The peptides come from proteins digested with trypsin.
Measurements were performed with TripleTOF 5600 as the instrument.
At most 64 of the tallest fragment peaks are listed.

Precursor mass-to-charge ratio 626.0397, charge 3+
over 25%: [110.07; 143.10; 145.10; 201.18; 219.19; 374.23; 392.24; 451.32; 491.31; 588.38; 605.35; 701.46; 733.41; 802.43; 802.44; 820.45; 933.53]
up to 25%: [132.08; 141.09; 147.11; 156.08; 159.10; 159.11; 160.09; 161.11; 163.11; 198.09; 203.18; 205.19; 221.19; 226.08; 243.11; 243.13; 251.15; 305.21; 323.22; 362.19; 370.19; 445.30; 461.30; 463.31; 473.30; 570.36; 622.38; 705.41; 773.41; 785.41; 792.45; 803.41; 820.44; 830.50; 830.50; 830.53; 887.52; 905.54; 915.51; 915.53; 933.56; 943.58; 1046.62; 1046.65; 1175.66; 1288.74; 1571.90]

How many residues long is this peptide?
11 amino acid residues.

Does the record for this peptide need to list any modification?
Yes, report an iTRAQ 8-plex tag on the N-terminus and an iTRAQ 8-plex tag on K11.

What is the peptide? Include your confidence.
1. [iTRAQ8plex]-SVNQSLLELHK[iTRAQ8plex] (firm)

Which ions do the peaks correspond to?
- 588.38: y2
- 451.32: y1
- 820.45: b5
- 802.44: b5-H2O
- 605.35: b3
- 392.24: b1
- 110.07: immonium H
- 491.31: b2
- 933.53: b6
- 733.41: b4
- 701.46: y3
- 305.21: tag ion
- 1175.66: b8
- 1046.62: b7
- 915.53: b6-H2O
- 792.45: a5
- 943.58: y5
- 905.54: a6
- 473.30: b2-H2O
- 243.11: int. NQ
- 243.13: int. LE
- 463.31: a2
- 1288.74: b9
- 803.41: b5-NH3
- 570.36: y2-H2O
- 251.15: int. LH
- 830.50: y4

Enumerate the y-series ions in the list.
y1, y2, y3, y4 and y5.

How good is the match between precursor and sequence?
Calculation gives m/z 626.0419, hence an error of -3.5 ppm.